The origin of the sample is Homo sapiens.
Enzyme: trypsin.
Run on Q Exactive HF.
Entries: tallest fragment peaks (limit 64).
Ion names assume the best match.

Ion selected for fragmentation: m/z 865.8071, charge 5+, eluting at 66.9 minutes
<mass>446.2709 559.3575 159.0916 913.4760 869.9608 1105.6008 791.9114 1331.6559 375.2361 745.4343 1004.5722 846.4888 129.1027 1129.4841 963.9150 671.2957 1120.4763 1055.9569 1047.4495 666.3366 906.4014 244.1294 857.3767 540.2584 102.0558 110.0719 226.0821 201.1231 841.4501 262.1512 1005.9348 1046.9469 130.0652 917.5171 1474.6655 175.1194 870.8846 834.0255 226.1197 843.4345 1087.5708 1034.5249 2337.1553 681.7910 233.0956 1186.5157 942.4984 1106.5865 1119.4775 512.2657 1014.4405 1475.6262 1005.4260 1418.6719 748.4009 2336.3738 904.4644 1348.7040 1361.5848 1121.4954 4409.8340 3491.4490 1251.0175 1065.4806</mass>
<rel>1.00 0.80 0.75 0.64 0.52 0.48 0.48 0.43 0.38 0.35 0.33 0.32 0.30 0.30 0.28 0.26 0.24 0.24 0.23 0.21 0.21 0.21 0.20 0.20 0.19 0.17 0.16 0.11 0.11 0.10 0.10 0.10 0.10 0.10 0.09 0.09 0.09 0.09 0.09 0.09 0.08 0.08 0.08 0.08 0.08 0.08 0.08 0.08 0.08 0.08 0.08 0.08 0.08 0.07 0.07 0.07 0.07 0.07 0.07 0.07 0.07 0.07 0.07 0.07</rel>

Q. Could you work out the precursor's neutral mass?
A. Mass (neutral) 4323.999 Da, computed as (m/z − 1.00728) × 5.

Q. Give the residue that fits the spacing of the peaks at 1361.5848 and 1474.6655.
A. The match is leucine or isoleucine (L/I): gap 113.0807, residue mass 113.0841.

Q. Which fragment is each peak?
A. 175.1194 [y1+ +R] | 262.1512 [y2+ +S] | 375.2361 [y3+ +L] | 446.2709 [y4+ +A] | 559.3575 [y5+ +L] | 745.4343 [y6+ +W] | 846.4888 [y7+ +T] | 917.5171 [y8+ +A] | 1105.6008 [y10+ +TS] | 1348.7040 [y12+ +DK] | 748.4009 [y13++ +F] | 791.9114 [y14++ +S] | 841.4501 [y15++ +V] | 869.9608 [y16++ +G] | 913.4760 [y17++ +S] | 1034.5249 [y19++ +NQ] | 233.0956 [b2+ +MT] | 540.2584 [b5+ +VAH] | 671.2957 [b6+ +M] | 857.3767 [b7+ +W] | 1119.4775 [b9+ +FD] | 1361.5848 [b11+ +NQ] | 1474.6655 [b12+ +I] | 870.8846 [b14++ +HE] | 906.4014 [b15++ +A] | 963.9150 [b16++ +D] | 1014.4405 [b17++ +T] | 1129.4841 [b19++ +TE] | 1186.5157 [b20++ +N] | 834.0255 [b21+++ +Q] | 904.4644 [y17-H2O++] | 1005.4260 [b17-H2O++] | 1005.9348 [b17-NH3++] | 1055.9569 [b18-H2O++] | 1120.4763 [b19-H2O++] | 512.2657 [a5+] | 201.1231 [int(TV)] | 244.1294 [int(DK)] | 102.0558 [imm E] | 110.0719 [imm H] | 159.0916 [imm W]

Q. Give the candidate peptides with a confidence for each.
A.
- MTVAHMWFDNQIHEADTTENQSGVSFDKTSATWLALSR	99%

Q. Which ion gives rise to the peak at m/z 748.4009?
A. At m/z 748.4009: y13++, corresponding to the last 13 residues (FDKTSATWLALSR), charge 2+.